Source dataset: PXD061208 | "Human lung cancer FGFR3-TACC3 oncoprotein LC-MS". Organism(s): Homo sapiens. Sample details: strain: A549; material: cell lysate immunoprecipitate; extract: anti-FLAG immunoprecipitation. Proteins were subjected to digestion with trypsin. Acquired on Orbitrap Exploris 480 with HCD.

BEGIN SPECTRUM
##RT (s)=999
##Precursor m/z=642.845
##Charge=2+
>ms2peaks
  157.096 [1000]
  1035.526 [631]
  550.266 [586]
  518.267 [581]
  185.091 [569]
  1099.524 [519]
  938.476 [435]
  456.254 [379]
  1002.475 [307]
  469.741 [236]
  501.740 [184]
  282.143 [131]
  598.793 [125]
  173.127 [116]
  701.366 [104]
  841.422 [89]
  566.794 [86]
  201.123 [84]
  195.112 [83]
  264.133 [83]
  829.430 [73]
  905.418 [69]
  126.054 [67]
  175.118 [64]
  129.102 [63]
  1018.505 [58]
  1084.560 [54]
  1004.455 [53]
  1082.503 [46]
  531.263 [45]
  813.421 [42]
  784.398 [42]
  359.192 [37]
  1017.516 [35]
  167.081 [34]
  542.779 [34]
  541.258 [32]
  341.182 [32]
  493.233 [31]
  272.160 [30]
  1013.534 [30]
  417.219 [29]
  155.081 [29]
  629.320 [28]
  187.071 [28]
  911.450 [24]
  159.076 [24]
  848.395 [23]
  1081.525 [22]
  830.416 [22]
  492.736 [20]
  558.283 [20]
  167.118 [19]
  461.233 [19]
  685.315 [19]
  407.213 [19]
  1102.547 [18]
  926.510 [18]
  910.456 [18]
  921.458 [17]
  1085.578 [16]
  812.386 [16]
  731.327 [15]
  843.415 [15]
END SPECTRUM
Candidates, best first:
#1 TVASIKNDPPSR (confidence 90%)
Mods: none; Chemical formula: C54H93N17O19; Bonds covered: 8 of 11; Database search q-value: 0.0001; Source protein: Kinesin-like protein KIF2A (KIF2A, O00139); Residues: 97-108; Precursor neutral mass: 1283.675 Da; Order not shown by the fragments: T1-V2, N7-D8, P10-S11
Peak labels:
456.254,y4
173.127,a2
201.123,b2
829.430,b8
175.118,y1
1084.560,y10
813.421,y7
359.192,b4
341.182,b4-H2O
272.160,b3
1013.534,y9
685.315,y6
407.213,y7^2+
926.510,b9
Further peaks fit a co-eluting peptide: SPPPGM[Oxidation]GLNQNR [z=2] - b2 185.091, b3 282.143, y3 417.219, y4 531.263, y6 701.366, y8 905.418, y9 1002.475, y10 1099.524